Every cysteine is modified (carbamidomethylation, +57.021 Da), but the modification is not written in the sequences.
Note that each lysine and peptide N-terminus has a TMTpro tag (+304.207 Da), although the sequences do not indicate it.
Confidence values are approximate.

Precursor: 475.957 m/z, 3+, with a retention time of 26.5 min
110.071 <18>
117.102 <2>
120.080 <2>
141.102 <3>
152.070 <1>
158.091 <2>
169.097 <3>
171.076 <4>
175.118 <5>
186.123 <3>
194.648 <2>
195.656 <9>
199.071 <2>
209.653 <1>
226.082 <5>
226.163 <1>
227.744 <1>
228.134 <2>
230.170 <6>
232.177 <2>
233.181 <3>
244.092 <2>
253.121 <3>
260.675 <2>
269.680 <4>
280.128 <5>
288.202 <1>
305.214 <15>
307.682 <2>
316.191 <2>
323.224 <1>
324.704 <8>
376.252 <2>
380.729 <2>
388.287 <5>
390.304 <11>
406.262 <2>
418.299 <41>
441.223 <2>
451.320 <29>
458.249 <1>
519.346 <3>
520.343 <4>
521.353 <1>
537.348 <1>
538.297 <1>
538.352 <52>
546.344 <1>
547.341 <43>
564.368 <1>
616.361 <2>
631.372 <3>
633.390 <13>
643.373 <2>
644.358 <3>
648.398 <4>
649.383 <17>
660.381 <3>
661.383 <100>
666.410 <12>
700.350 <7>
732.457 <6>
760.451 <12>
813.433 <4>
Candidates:
1. IENVQSK: 99%
Modifications: only the fixed ones | Molecular formula: C50[13C]14H110N12[15N]4O19 | Calculated mass: 1424.8484 Da | Matched intensity: 76% | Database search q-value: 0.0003 | Taxon: Homo sapiens
Annotated peaks:
110.071 <18> (none)
117.102 <2> (none)
120.080 <2> (none)
141.102 <3> (none)
152.070 <1> (none)
158.091 <2> (none)
169.097 <3> (none)
171.076 <4> (none)
175.118 <5> (none)
186.123 <3> (none)
194.648 <2> (none)
195.656 <9> (none)
199.071 <2> (none)
209.653 <1> (none)
226.082 <5> (EN-H2O internal)
226.163 <1> (y1++)
227.744 <1> (none)
228.134 <2> (VQ internal)
230.170 <6> (none)
232.177 <2> (none)
233.181 <3> (none)
244.092 <2> (EN internal)
253.121 <3> (none)
260.675 <2> (y2-H2O++)
269.680 <4> (y2++)
280.128 <5> (none)
288.202 <1> (none)
305.214 <15> (tag ion)
307.682 <2> (none)
316.191 <2> (none)
323.224 <1> (none)
324.704 <8> (y3-H2O++)
376.252 <2> (none)
380.729 <2> (none)
388.287 <5> (none)
390.304 <11> (a1+)
406.262 <2> (none)
418.299 <41> (b1+)
441.223 <2> (none)
451.320 <29> (y1+)
458.249 <1> (none)
519.346 <3> (a2+)
520.343 <4> (y2-H2O+)
521.353 <1> (none)
537.348 <1> (none)
538.297 <1> (none)
538.352 <52> (y2+)
546.344 <1> (none)
547.341 <43> (b2+)
564.368 <1> (none)
616.361 <2> (none)
631.372 <3> (none)
633.390 <13> (a3+)
643.373 <2> (b3-H2O+)
644.358 <3> (b3-NH3+)
648.398 <4> (y3-H2O+)
649.383 <17> (y3-NH3+)
660.381 <3> (none)
661.383 <100> (b3+)
666.410 <12> (y3+)
700.350 <7> (none)
732.457 <6> (a4+)
760.451 <12> (b4+)
813.433 <4> (none)

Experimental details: Species of origin: Homo sapiens. Experimental condition: material: cells. Digestion protease: trypsin. Which fragmentation method? HCD.